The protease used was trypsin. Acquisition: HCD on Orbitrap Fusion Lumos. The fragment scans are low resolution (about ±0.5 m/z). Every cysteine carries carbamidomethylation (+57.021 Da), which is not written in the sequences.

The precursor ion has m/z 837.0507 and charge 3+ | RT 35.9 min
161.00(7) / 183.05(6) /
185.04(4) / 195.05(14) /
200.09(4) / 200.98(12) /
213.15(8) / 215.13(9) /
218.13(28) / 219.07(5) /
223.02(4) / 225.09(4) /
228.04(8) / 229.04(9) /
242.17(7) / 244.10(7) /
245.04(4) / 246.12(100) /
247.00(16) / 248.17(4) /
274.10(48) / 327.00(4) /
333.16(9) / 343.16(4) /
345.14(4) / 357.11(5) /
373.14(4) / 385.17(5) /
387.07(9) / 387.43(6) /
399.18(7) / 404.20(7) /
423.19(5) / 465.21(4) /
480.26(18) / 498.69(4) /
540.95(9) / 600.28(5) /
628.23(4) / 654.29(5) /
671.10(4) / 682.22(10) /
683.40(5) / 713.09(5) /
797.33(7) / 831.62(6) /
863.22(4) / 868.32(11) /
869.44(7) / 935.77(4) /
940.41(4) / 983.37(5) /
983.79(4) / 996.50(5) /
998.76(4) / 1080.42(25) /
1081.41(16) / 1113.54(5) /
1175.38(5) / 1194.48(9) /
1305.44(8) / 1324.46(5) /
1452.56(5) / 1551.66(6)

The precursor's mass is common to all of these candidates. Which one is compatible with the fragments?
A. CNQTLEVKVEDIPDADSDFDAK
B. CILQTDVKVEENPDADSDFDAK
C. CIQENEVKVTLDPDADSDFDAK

It's B: CILQTDVKVEENPDADSDFDAK. Count of matched b and y ions: 12 for A, 16 for B and 13 for C.

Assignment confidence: high
Fragment ions: 218.13 -> y2, 333.16 -> y3, 480.26 -> y4, 682.22 -> y6, 797.33 -> y7, 399.18 -> y7++, 868.32 -> y8, 983.37 -> y9, 1080.42 -> y10, 540.95 -> y10++, 1194.48 -> y11, 1452.56 -> y13, 1551.66 -> y14, 274.10 -> b2, 387.07 -> b3, 200.09 -> y2-H2O, 1305.44 -> y12-H2O, 940.41 -> b8-H2O, 246.12 -> a2, 683.40 -> y6 M+1, 869.44 -> y8 M+1, 1081.41 -> y10 M+1